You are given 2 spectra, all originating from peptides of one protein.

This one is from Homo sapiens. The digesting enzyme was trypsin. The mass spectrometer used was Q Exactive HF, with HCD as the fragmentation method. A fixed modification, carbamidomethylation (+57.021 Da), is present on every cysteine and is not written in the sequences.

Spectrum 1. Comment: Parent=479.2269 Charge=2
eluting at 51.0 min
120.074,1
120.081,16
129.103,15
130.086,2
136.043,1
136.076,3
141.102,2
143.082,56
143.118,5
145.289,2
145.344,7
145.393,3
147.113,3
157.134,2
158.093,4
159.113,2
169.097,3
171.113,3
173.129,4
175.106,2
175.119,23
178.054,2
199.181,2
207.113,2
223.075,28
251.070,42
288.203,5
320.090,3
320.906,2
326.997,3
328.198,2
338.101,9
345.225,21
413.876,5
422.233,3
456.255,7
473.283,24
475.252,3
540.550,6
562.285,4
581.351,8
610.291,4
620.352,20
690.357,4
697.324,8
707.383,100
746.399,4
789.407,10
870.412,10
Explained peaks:
- 175.119: y1 +R
- 288.203: y2 +I
- 345.225: y3 +G
- 473.283: y4 +Q
- 620.352: y5 +F
- 707.383: y6 +S
- 870.412: y7 +M[Dioxidation]
- 251.070: b2 +SM[Dioxidation]
- 338.101: b3 +S
- 158.093: y1-NH3
- 328.198: y3-NH3
- 456.255: y4-NH3
- 690.357: y6-NH3
- 320.090: b3-H2O
- 223.075: a2
- 143.118: int. GI-CO
- 171.113: int. GI
- 120.081: imm F
Sequences that fit:
#1 SM[Dioxidation]SFQGIR (probable, 90%)

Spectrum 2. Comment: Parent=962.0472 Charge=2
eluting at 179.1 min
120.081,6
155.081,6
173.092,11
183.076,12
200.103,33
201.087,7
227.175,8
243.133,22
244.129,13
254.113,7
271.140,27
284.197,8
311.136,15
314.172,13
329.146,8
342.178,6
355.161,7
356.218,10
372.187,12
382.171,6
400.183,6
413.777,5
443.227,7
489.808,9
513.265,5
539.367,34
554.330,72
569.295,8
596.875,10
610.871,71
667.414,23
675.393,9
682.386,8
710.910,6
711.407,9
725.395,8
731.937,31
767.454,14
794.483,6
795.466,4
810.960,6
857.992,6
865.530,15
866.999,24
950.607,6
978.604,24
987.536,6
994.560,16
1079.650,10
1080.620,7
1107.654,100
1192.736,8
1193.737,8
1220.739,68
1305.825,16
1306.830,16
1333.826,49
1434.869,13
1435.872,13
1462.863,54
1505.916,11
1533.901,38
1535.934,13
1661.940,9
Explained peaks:
- 284.197: b3 +IGL
- 539.367: b5 +VR
- 794.483: b8 +PGT
- 865.530: b9 +A
- 978.604: b10 +L
- 489.808: b10++
- 1107.654: b11 +E
- 554.330: b11++
- 1220.739: b12 +L
- 610.871: b12++
- 1333.826: b13 +L
- 667.414: b13++
- 1462.863: b14 +E
- 731.937: b14++
- 1533.901: b15 +A
- 767.454: b15++
- 866.999: b17++ +QA
- 173.092: y2-H2O
- 244.129: y3-H2O
- 372.187: y4-H2O
- 443.227: y5-H2O
- 857.992: b17-H2O++
- 1192.736: a12
- 1305.825: a13
- 1434.869: a14
- 155.081: int. PG
- 183.076: int. EA-H2O
- 200.103: int. AQ
- 201.087: int. EA
- 227.175: int. LL
- 243.133: int. LE
- 271.140: int. AQA
- 311.136: int. EAQ-H2O
- 314.172: int. ALE
- 329.146: int. EAQ
- 342.178: int. AQAA
- 356.218: int. LEL
- 400.183: int. EAQA
- 569.295: int. PGTALE
- 1193.737: a12 isotope
- 1306.830: a13 isotope
- 1435.872: a14 isotope
Sequences that fit:
#1 IGLVRPGTALELLEAQAAT (confident, 99%)

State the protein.
Desmoplakin (DSP, P15924).